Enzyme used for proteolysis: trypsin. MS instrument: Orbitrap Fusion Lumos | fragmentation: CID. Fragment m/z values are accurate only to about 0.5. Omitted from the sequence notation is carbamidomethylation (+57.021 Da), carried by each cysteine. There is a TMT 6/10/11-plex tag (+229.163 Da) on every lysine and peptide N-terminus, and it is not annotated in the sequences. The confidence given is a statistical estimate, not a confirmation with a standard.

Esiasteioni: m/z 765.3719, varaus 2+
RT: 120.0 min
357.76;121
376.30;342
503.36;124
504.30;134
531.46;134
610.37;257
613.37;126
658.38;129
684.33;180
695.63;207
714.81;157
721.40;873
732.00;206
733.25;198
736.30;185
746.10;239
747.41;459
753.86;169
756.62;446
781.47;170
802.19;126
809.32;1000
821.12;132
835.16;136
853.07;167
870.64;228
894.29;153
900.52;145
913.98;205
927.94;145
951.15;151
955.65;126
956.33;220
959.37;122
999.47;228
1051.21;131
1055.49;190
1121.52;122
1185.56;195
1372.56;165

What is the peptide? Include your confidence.
DWYDFVWNR (confidence 99%)

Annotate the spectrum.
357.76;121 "unassigned"
376.30;342 "unassigned"
503.36;124 "a2"
504.30;134 "unassigned"
531.46;134 "unassigned"
610.37;257 "unassigned"
613.37;126 "unassigned"
658.38;129 "unassigned"
684.33;180 "unassigned"
695.63;207 "unassigned"
714.81;157 "unassigned"
721.40;873 "y5"
732.00;206 "unassigned"
733.25;198 "unassigned"
736.30;185 "unassigned"
746.10;239 "unassigned"
747.41;459 "unassigned"
753.86;169 "unassigned"
756.62;446 "parent-18^2"
781.47;170 "unassigned"
802.19;126 "unassigned"
809.32;1000 "b4"
821.12;132 "unassigned"
835.16;136 "unassigned"
853.07;167 "unassigned"
870.64;228 "unassigned"
894.29;153 "unassigned"
900.52;145 "unassigned"
913.98;205 "unassigned"
927.94;145 "unassigned"
951.15;151 "unassigned"
955.65;126 "unassigned"
956.33;220 "b5"
959.37;122 "unassigned"
999.47;228 "y7"
1051.21;131 "unassigned"
1055.49;190 "b6"
1121.52;122 "unassigned"
1185.56;195 "y8"
1372.56;165 "unassigned"

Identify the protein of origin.
Germinal-center associated nuclear protein (MCM3AP, O60318), residues 718 to 726.

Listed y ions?
y5, y7 and y8.